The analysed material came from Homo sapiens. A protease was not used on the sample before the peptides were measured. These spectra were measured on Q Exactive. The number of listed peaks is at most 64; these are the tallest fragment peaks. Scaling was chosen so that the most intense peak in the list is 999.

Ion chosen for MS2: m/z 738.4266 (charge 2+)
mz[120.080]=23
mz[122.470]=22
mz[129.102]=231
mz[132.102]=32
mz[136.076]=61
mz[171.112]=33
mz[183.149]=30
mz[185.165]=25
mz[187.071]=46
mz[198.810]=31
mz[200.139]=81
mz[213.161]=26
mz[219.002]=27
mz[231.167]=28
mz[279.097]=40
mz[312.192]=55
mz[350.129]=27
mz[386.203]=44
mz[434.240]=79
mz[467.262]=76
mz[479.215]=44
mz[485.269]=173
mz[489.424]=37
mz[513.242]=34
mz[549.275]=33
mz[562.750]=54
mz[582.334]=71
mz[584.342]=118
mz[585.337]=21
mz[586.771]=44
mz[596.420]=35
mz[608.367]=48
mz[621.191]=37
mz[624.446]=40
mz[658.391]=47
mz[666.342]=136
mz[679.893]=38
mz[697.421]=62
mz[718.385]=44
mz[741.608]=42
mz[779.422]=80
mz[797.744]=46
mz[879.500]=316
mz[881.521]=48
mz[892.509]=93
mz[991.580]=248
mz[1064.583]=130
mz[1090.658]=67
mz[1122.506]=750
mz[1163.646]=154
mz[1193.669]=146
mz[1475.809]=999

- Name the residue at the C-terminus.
  That is valine (V).

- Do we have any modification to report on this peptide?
  No.

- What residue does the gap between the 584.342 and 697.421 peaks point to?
  Gap of 113.079 observed, consistent with residue mass 113.084 for leucine or isoleucine (L/I).

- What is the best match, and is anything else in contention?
  GEAKVVLLKAAYDV
Match confidence: 99%
Other candidates: n/a

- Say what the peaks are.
  136.076,Y immonium
187.071,b2
386.203,b4
434.240,internal KAAY
467.262,b5-H2O
485.269,b5
584.342,b6
666.342,y6
679.893,b13^2
697.421,b7
779.422,y7
892.509,y8
991.580,y9
1090.658,y10

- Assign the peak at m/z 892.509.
  m/z 892.509 is due to y8, that is, the last 8 residues (LLKAAYDV), charge 1+.

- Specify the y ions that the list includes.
  y6, y7, y8, y9 and y10.

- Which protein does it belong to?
  Synaptobrevin homolog YKT6 (YKT6, O15498), residues 12 to 25.

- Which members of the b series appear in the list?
  b2, b4, b5, b6, b7 and b13.